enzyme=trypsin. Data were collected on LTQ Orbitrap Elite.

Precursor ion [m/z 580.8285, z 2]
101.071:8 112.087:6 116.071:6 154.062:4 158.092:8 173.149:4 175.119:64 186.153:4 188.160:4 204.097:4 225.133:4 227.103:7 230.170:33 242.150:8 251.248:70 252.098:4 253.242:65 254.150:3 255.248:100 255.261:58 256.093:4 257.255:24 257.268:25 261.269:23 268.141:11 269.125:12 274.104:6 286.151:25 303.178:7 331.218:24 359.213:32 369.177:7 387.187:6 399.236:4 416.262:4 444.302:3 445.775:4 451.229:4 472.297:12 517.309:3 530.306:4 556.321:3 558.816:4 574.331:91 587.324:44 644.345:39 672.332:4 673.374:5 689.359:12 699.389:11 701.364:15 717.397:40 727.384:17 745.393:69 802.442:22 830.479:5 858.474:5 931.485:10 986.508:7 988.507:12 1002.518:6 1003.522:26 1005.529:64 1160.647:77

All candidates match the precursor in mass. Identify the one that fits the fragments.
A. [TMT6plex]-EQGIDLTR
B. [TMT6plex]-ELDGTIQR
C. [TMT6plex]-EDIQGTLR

Selected: B, [TMT6plex]-ELDGTIQR. Count of matched b and y ions: 3 for A, 13 for B and 5 for C.

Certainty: 0.99
Matched peaks: 101.071 Imm-Q, 112.087 Imm-R-17, 158.092 y1-17, 175.119 y1, 230.170 whole tag, 256.093 int(DGT-18), 274.104 int(DGT), 286.151 y2-17, 303.178 y2, 331.218 a1, 359.213 b1, 387.187 int(LDGT), 399.236 y3-17, 416.262 y3, 444.302 a2, 472.297 b2, 517.309 y4, 556.321 y5-18, 574.331 y5, 587.324 b3, 644.345 b4, 672.332 y6-17, 689.359 y6, 717.397 a5, 727.384 b5-18, 745.393 b5, 802.442 y7, 830.479 a6, 858.474 b6, 1160.647 p